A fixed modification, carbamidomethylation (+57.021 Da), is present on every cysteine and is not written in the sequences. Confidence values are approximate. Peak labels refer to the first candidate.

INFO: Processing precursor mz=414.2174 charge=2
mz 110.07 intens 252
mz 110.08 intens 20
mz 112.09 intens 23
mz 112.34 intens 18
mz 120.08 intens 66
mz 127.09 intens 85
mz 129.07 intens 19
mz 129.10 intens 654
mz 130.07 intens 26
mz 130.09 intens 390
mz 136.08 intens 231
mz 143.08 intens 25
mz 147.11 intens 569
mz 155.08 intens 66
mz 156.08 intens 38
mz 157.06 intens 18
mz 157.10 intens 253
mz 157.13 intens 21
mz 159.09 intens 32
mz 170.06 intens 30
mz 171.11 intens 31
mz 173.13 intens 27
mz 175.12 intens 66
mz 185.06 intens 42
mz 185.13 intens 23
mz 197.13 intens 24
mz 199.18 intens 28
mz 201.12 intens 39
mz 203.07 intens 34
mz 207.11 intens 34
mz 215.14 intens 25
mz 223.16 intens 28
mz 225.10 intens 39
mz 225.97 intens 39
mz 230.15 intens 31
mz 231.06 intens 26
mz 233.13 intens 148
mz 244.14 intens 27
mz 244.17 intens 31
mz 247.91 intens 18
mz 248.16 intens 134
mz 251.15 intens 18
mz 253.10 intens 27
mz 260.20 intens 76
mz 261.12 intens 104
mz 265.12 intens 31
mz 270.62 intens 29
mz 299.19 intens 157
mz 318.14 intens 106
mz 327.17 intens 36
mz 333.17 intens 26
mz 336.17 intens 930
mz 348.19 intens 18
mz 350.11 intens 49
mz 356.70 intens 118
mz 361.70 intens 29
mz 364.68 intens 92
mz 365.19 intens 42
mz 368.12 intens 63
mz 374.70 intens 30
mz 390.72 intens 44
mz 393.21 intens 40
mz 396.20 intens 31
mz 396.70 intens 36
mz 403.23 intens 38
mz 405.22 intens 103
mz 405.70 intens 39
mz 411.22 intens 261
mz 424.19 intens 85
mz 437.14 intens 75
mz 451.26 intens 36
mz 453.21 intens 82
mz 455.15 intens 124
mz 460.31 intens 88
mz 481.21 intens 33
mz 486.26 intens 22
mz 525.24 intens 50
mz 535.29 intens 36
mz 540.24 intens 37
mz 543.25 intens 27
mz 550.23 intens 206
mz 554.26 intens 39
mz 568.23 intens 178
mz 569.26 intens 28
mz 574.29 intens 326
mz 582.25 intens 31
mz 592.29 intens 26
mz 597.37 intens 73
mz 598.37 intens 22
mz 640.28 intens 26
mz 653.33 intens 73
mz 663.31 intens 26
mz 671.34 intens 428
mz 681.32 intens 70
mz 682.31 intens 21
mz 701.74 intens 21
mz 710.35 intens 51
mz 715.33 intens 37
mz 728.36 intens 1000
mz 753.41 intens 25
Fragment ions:
* 147.11 = y1 +K
* 248.16 = y2 +T
* 411.22 = y3 +Y
* 574.29 = y4 +Y
* 671.34 = y5 +P
* 336.17 = y5 2+
* 728.36 = y6 +G
* 364.68 = y6 2+
* 157.10 = b2 +VG
* 681.32 = b6
* 130.09 = y1-NH3
* 230.15 = y2-H2O
* 393.21 = y3-H2O
* 653.33 = y5-H2O
* 327.17 = y5-H2O 2+
* 710.35 = y6-H2O
* 663.31 = b6-H2O
* 129.10 = a2
* 405.70 = prec-NH3 2+
* 127.09 = GP-CO internal
* 155.08 = GP internal
* 233.13 = PY-CO internal
* 261.12 = PY internal
* 265.12 = YT internal
* 318.14 = GPY internal
* 424.19 = PYY internal
* 481.21 = GPYY internal
* 525.24 = PYYT internal
* 136.08 = immonium Y
Possible sequences:
* VGPYYTK (99%)
PTMs: none; Matched intensity: 65%; Bond coverage: 6 of 6; Precursor neutral mass: 826.420 Da; Order not fixed by the main ion series: none

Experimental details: Source species: Scophthalmus maximus. Peptides were generated by digestion with trypsin. MS/MS on Q Exactive HF, fragmentation by HCD.